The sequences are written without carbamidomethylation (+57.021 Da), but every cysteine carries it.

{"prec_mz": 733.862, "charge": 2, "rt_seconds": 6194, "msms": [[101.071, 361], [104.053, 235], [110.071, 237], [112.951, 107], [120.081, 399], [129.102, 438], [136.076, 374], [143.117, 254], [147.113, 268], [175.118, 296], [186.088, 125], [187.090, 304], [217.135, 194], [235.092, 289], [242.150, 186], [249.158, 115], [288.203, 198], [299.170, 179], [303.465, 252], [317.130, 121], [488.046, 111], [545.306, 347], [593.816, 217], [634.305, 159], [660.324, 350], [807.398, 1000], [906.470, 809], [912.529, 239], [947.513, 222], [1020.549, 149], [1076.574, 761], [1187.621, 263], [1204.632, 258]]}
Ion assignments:
imm. Q: 101.07
imm. M: 104.05
imm. F: 120.08
y1: 175.12
int. QG: 186.09
a2: 235.09
y2: 288.20
int. QGL: 299.17
int. MQG: 317.13
y4: 545.31
y10-H2O++: 593.82
b6: 660.32
b7: 807.40
y7: 906.47
y9: 1076.57
y10-NH3: 1187.62
y10: 1204.63
Best match: MMQGLVFDQELR
How sure: high, 99%
Calculated monoisotopic mass: 1465.7058 Da; Explained intensity: 63%; Source protein: Spore coat protein (BATR1942_01975, A0ABN3Z9P2); Location: 30-41; Neutral mass: 1465.709 Da; Order taken from the database: G4-L5, Q9-E10

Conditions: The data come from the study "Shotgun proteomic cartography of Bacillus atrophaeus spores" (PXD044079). The sample originates from Bacillus atrophaeus ATCC 9372. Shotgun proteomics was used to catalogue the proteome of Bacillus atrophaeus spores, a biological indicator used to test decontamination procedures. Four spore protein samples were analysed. Conditions of this sample: strain: ATCC 9372; material: spores; extract: SDS-PAGE single band, trypsin digest. Protease: trypsin. Spectrometer: Q Exactive HF.